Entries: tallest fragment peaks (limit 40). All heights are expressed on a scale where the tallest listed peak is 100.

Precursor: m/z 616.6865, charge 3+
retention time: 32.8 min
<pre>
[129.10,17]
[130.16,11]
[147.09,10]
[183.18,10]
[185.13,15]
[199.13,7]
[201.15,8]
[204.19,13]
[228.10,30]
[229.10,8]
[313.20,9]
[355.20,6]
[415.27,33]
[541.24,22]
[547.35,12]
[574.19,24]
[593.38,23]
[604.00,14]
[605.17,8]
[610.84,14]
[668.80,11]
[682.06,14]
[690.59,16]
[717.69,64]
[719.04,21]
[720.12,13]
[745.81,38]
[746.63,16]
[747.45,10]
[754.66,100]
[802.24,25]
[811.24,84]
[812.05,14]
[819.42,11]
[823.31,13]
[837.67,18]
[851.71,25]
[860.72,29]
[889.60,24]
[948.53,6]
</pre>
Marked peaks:
y1	147.09
y2	204.19
y5	415.27
y13(2+)	668.80
y14(2+)	719.04
y15(2+)	754.66
y16(2+)	811.24
y16(3+)	541.24
y17(2+)	860.72
y17(3+)	574.19
y18(3+)	593.38
b2	129.10
b3	228.10
b14(2+)	717.69
b15(2+)	745.81
b17(2+)	823.31
b10-H2O	948.53
a4	313.20
b18(2+) or y17-H2O(2+)	851.71
Leading candidate: AGVIATSLRPRPVDGPGGK (very high, 99%)
Modified residues: none
Calculated monoisotopic mass: 1847.0377 Da
Precursor mass error: -0.0 ppm
Bonds covered: 10 of 18
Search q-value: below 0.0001
Taxon: Mycolicibacterium smegmatis
Measured neutral mass: 1847.038 Da
Order not shown by the fragments: S7-D14, P16-G17

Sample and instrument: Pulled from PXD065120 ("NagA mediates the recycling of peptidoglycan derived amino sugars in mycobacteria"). The sample under study is from Mycolicibacterium smegmatis. Conditions of this sample: material: whole cells; medium: Middlebrook 7H9; time: mid-exponential phase (OD600 0.8); genotype: wild type. Enzyme used for proteolysis: trypsin. Mass spectrometer: Orbitrap Fusion. Fragment masses are of low resolution, good to about 0.5 m/z.